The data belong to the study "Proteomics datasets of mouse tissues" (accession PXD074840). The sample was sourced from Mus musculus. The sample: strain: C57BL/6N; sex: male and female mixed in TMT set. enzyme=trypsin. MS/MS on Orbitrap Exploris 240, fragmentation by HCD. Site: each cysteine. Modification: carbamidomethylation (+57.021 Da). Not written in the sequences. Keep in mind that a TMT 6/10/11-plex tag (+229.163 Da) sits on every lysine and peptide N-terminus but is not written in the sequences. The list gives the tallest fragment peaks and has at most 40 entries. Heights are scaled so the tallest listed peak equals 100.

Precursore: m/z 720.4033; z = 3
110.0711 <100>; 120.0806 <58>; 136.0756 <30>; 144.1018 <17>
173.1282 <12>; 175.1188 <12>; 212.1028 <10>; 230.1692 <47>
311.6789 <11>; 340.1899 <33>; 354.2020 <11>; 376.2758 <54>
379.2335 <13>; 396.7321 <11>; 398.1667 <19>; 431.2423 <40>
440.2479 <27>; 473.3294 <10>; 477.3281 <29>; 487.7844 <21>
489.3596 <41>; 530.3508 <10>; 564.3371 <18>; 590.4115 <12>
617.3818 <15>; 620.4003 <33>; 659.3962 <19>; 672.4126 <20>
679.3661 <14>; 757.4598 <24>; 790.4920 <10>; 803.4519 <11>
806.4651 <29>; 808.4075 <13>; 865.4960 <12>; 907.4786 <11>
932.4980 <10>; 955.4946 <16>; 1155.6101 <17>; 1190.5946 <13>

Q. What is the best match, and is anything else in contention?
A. TIVEMENSGLVHMLK (99%)

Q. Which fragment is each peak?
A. 110.0711 [H immonium], 376.2758 [y1], 230.1692 [whole tag], 489.3596 [y2], 620.4003 [y3], 757.4598 [y4], 672.4126 [b4], 1190.5946 [b9], 379.2335 [y4(2+)], 803.4519 [b5], 932.4980 [b6]

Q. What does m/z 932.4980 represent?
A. Ion b6 is the peak at m/z 932.4980: the first 6 residues (TIVEME), charge 1+.

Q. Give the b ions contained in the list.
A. b4, b5, b6 and b9.

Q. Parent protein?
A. Cullin-3 (Cul3, Q9JLV5), residues 275 to 289 (not unique: other genes encoding it, 1).

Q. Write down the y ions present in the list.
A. y1, y2, y3 and y4.